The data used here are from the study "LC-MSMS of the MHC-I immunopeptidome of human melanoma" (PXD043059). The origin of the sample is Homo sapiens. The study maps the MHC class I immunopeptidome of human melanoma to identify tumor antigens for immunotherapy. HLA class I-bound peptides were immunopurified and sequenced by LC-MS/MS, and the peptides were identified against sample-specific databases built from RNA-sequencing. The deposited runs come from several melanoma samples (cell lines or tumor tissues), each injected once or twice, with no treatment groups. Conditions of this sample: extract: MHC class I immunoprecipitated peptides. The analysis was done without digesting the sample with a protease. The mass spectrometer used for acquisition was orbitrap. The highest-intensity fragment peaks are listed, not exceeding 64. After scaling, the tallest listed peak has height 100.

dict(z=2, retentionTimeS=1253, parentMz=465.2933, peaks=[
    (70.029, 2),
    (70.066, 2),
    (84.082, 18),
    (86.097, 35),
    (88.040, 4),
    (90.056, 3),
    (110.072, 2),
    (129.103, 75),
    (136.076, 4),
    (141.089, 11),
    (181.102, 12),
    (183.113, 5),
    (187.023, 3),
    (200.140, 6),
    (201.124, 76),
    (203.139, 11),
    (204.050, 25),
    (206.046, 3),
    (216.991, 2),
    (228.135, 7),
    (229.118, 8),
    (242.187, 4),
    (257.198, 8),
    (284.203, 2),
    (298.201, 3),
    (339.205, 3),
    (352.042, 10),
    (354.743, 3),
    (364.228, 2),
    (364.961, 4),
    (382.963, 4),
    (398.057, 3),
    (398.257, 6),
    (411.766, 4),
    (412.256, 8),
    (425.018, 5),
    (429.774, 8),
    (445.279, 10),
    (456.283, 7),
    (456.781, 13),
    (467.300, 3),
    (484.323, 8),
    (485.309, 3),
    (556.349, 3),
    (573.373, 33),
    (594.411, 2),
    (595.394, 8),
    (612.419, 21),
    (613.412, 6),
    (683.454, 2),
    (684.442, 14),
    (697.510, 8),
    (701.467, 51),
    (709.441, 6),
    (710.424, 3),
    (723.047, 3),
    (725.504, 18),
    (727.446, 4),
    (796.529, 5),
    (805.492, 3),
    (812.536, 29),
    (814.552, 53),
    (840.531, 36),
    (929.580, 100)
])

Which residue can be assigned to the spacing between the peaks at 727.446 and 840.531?
The gap is 113.085, which matches leucine or isoleucine (L/I), residue mass 113.084.

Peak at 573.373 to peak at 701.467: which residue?
The spacing comes out at 128.094. That corresponds to lysine (K), residue mass 128.095.

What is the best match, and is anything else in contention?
{"DLKKKNLA": "99%"}

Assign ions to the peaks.
929.580 [parent]; 201.124 [a2]; 814.552 [y7]; 701.467 [y6]; 840.531 [b7]; 86.097 [imm(L/I)]; 573.373 [y5]; 812.536 [a7]; 84.082 [imm(K-NH3)]; 684.442 [y6-NH3]; 456.781 [parent-NH3^2]; 203.139 [y2]; 445.279 [y4]; 257.198 [int(KK)]; 229.118 [b2]; 412.256 [b7-NH3^2]; 595.394 [b5-H2O]; 484.323 [int(KKNL)]; 228.135 [int(NL)]; 200.140 [int(NL-CO)]; 709.441 [b6-H2O]; 242.187 [int(LK)]; 88.040 [a1]; 727.446 [b6]; 411.766 [b7-H2O^2]; 485.309 [b4]; 710.424 [b6-NH3]; 298.201 [b5-H2O^2]; 467.300 [b4-H2O]; 90.056 [y1]; 556.349 [y5-NH3]; 339.205 [b3-H2O]; 364.228 [b6^2]

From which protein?
Structural maintenance of chromosomes protein 2 (SMC2, O95347), residues 318 to 325.

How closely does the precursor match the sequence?
Compared with the calculated m/z (465.2926), the error amounts to +1.6 ppm.

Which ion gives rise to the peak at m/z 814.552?
The ion y7 accounts for m/z 814.552: the last 7 residues (LKKKNLA), charge 1+.

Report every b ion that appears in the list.
b2, b4, b6 and b7.